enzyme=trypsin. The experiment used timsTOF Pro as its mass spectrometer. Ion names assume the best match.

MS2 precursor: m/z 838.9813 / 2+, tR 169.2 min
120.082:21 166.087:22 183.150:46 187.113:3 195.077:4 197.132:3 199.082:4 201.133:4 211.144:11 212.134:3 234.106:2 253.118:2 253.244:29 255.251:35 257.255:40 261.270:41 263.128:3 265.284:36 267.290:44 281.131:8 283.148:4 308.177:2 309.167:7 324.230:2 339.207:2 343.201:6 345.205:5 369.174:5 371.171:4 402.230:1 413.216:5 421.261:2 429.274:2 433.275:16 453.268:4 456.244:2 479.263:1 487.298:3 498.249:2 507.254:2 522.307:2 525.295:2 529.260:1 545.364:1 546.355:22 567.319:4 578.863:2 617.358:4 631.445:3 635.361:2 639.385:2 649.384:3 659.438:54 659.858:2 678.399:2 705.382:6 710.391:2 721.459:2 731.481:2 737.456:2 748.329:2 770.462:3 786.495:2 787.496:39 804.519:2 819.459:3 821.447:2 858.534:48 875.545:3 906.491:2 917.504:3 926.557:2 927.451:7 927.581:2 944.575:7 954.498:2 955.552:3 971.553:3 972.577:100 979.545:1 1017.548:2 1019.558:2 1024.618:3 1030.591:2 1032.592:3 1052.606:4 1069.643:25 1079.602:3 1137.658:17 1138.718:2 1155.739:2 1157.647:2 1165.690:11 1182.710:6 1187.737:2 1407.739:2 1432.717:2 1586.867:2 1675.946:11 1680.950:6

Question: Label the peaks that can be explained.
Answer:
| m/z | ion |
|---|---|
| 166.087 | y1+ |
| 253.118 | y2+ |
| 705.382 | y6+ |
| 433.275 | b1+ |
| 546.355 | b2+ |
| 659.438 | b3+ |
| 787.496 | b4+ |
| 858.534 | b5+ |
| 972.577 | b6+ |
| 1069.643 | b7+ |
| 1182.710 | b8+ |
| 770.462 | b4-NH3+ |
| 955.552 | b6-NH3+ |
| 1052.606 | b7-NH3+ |
| 1165.690 | b8-NH3+ |
| 631.445 | a3+ |
| 183.150 | internal PI-CO |
| 211.144 | internal PI |
| 324.230 | internal PIL |
| 453.268 | internal PILE |
| 120.082 | imm(F) |

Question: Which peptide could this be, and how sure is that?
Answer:
1) (tmtpro)-QLLQANPILESF	99%